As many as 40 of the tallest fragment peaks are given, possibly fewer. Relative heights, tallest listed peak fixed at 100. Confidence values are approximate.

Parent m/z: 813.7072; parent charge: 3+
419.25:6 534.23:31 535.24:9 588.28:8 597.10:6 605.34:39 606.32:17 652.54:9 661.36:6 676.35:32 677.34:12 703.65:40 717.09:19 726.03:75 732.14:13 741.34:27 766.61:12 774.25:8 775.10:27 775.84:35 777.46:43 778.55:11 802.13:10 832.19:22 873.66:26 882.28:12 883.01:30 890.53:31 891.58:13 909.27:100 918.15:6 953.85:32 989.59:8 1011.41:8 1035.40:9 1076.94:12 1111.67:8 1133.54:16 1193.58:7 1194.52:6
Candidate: (tmt)-SEDDDDEGTQEVLTAADMLR
Probability correct: 0.90
PTMs: a TMT 6/10/11-plex tag on the N-terminus | Explained intensity: 72% | Organism: Paratrimastix pyriformis
Ions assigned:
  419.25 y3
  534.23 y4
  535.24 y4+i
  588.28 y5-NH3
  605.34 y5
  606.32 y5+i
  652.54 b10-H2O(2+)
  661.36 b10(2+)
  676.35 y6 or b4
  717.09 b11-H2O(2+)
  726.03 b11(2+)
  766.61 b12-H2O(2+)
  777.46 y7
  778.55 y7+i
  832.19 b13(2+)
  873.66 b14-H2O(2+) or y16-H2O(2+)
  882.28 b14(2+) or y16(2+)
  890.53 y8
  891.58 y8+i
  909.27 b15-H2O(2+)
  918.15 b15(2+)
  953.85 b16(2+)
  989.59 y9
  1011.41 b17(2+)
  1035.40 b7
  1076.94 b18(2+)
  1193.58 b9
  1194.52 b9+i

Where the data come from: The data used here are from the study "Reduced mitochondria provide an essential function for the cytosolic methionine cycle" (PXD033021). The material is from Paratrimastix pyriformis. Experimental condition: material: cells; tmt channels: differential centrifugation subcellular fractions (LOPIT). Proteins were proteolysed with trypsin. The instrument in this experiment was Orbitrap Fusion; ions were fragmented by CID. Fragments were measured at unit resolution, so match them within 0.5 m/z.